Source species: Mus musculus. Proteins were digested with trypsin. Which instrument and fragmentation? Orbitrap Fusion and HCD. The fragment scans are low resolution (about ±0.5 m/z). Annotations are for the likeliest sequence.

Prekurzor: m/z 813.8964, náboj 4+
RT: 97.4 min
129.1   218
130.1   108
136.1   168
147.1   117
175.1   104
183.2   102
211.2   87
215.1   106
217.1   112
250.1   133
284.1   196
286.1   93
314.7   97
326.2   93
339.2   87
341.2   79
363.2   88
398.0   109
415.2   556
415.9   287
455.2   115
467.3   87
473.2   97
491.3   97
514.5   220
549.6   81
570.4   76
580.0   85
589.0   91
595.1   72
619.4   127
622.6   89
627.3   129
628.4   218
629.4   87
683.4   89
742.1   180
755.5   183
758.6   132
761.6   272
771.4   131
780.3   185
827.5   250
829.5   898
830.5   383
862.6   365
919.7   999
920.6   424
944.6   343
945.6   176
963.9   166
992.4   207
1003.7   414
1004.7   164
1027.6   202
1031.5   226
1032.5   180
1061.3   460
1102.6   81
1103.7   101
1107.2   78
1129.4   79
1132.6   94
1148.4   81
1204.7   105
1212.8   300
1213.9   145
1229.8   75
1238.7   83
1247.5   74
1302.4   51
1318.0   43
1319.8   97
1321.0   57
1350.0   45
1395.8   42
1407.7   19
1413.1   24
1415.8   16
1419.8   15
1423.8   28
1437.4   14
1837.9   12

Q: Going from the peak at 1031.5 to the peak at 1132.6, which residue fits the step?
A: Between the peaks lies a gap of 101.1, matching threonine (T), for which the residue mass is 101.0.

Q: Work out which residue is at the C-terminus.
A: K, lysine.

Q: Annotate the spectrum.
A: 147.1 is y(1) +K, 250.1 is y(2) +C, 363.2 is y(3) +I, 491.3 is y(4) +Q, 619.4 is y(5) +Q, 829.5 is y(7) +PL, 415.2 is y(7)(2+), 944.6 is y(8) +D, 1031.5 is y(9) +S, 1132.6 is y(10) +T, 1247.5 is y(11) +D, 1415.8 is y(13) +PA, 780.3 is y(22)(3+), 1407.7 is b(12), 761.6 is b(13)(2+) +N, 862.6 is b(15)(2+) +MA, 1837.9 is b(17) +GG, 919.7 is b(17)(2+), 1003.7 is b(19)(2+) +PA, 1061.3 is b(20)(2+) +D, 1212.8 is b(23)(2+) +TSD, 1318.0 is b(25)(2+) +PL, 129.1 is y(1)-18, 1102.6 is b(21)-18(2+), 175.1 is a(2), 473.2 is y(4)-18 or y(8)(2+), 830.5 is y(7) M+1, 945.6 is y(8) M+1, 1032.5 is y(9) M+1

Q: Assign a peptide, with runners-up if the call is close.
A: MAQDLKDIIEHLNMAGGPADTSDPLQQICK
Estimated confidence: 99%

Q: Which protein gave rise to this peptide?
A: Nuclear pore glycoprotein p62 (Nup62, Q63850), residues 451 to 480.